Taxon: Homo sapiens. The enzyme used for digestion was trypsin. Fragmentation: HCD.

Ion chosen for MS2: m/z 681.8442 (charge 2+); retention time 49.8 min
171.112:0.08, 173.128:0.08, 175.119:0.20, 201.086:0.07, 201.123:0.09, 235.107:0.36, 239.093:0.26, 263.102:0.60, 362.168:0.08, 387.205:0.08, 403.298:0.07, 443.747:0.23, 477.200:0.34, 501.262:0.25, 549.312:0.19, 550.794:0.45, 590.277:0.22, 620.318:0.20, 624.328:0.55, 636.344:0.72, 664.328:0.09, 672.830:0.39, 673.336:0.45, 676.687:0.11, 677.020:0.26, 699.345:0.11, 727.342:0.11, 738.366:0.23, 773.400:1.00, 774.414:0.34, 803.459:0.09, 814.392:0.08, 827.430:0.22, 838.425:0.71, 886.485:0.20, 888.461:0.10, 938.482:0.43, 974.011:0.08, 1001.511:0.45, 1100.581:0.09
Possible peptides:
1. DFVN[Deamidated]LHSFQVR: 99%
Formula: C62H91N17O18
Precursor error: +0.8 ppm
Intensity explained: 66%
Source protein: Proto-oncogene vav (VAV1, P15498)
Taxon: Homo sapiens
Neutral mass: 1361.674 Da
Stretches of unproven order: F8-V10
Annotated peaks:
- y1, 175.12
- a2, 235.11
- b2, 263.10
- b3, 362.17
- y6++, 387.21
- y7++, 443.75
- b4, 477.20
- y8++, 501.26
- y4, 549.31
- y9++, 550.79
- b5, 590.28
- y10++, 624.33
- y5, 636.34
- p-H2O++, 672.83
- p-H2O++ M+1, 673.34
- a6, 699.35
- b6, 727.34
- y6, 773.40
- y7, 886.49
- y8, 1001.51
- y9, 1100.58